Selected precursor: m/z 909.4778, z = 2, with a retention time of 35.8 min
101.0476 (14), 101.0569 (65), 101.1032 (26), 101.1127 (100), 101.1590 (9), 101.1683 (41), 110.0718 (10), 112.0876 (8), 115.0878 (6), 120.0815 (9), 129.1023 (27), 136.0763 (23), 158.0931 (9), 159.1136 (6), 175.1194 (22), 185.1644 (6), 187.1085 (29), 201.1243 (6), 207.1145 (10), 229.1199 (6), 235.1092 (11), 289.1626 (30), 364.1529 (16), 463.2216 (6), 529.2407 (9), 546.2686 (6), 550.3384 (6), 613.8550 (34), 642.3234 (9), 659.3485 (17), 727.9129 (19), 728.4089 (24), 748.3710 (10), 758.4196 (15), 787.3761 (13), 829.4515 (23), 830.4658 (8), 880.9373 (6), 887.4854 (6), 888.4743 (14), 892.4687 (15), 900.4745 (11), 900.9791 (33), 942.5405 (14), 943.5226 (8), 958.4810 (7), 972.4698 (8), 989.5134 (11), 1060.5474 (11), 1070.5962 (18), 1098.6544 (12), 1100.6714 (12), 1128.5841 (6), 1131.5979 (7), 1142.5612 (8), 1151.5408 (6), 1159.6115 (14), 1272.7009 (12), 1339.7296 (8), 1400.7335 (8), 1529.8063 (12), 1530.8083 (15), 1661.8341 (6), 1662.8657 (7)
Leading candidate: AYEVERQIAVLQEGGR (99%)
Formula: C78H128N24O26; Error: -1.2 ppm; Intensity explained: 48%; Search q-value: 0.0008; From protein: Aspartyl/glutamyl-tRNA(Asn/Gln) amidotransferase subunit B (gatB, A0A1M6ITQ7); Protein positions: 231-246; Peptide ends: one end was not made by the enzyme; Residues whose order the peaks leave open: A1-Y2, Q12-E13
Peaks accounted for:
101.0476 14 n/a
101.0569 65 n/a
101.1032 26 n/a
101.1127 100 n/a
101.1590 9 n/a
101.1683 41 n/a
110.0718 10 n/a
112.0876 8 immonium R-NH3
115.0878 6 n/a
120.0815 9 n/a
129.1023 27 n/a
136.0763 23 immonium Y
158.0931 9 y1-NH3
159.1136 6 n/a
175.1194 22 y1
185.1644 6 n/a
187.1085 29 n/a
201.1243 6 internal-EV-CO
207.1145 10 a2
229.1199 6 internal-EV
235.1092 11 b2
289.1626 30 y3
364.1529 16 b3
463.2216 6 b4
529.2407 9 y5-NH3
546.2686 6 y5
550.3384 6 n/a
613.8550 34 y11 2+
642.3234 9 y6-NH3
659.3485 17 y6
727.9129 19 y13 2+
728.4089 24 y13 2+ iso1
748.3710 10 b6
758.4196 15 y7
787.3761 13 n/a
829.4515 23 y8
830.4658 8 n/a
880.9373 6 n/a
887.4854 6 n/a
888.4743 14 n/a
892.4687 15 n/a
900.4745 11 prec-H2O 2+
900.9791 33 prec-NH3 2+
942.5405 14 y9
943.5226 8 n/a
958.4810 7 n/a
972.4698 8 b8-NH3
989.5134 11 b8
1060.5474 11 b9
1070.5962 18 y10
1098.6544 12 n/a
1100.6714 12 n/a
1128.5841 6 n/a
1131.5979 7 n/a
1142.5612 8 n/a
1151.5408 6 n/a
1159.6115 14 b10
1272.7009 12 b11
1339.7296 8 n/a
1400.7335 8 n/a
1529.8063 12 b13
1530.8083 15 b13 iso1
1661.8341 6 n/a
1662.8657 7 n/a

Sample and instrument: Origin (species): Desulfofundulus sp. TPOSR. Experimental condition: strain: TPOSR (DSM 110707); genome: GCF_011393055.1; material: cells; treatment: lactate (20 mM) as electron donor; time: mid-exponential phase. Digestion was done with trypsin. Instrument: Orbitrap Exploris 480, HCD.